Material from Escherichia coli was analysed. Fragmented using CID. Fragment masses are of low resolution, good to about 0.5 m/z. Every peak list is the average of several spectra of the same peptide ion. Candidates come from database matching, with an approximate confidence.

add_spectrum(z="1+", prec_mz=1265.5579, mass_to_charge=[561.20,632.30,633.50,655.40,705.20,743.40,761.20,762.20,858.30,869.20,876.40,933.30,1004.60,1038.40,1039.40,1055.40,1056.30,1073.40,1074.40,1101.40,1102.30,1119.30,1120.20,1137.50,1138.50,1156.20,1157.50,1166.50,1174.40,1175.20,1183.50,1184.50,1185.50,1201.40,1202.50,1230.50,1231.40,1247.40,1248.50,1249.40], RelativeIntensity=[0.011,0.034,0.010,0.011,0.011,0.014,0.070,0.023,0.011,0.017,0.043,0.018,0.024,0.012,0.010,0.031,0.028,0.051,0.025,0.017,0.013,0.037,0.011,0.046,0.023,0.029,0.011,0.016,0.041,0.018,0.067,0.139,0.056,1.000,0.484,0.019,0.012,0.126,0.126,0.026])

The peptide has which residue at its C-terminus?
Lysine [K].

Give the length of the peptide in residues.
11 residues long.

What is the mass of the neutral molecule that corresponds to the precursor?
Using (m/z − 1.00728) × 1, the mass is 1264.551 Da.

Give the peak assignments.
- 632.30: y6
- 876.40: y8
- 1247.40: precursor-H2O
- 1248.50: precursor-NH3

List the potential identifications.
M(ox)NKDEAGGNWK (0.99)

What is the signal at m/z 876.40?
The peak at m/z 876.40 belongs to y8, i.e. the last 8 residues (DEAGGNWK), charge 1+.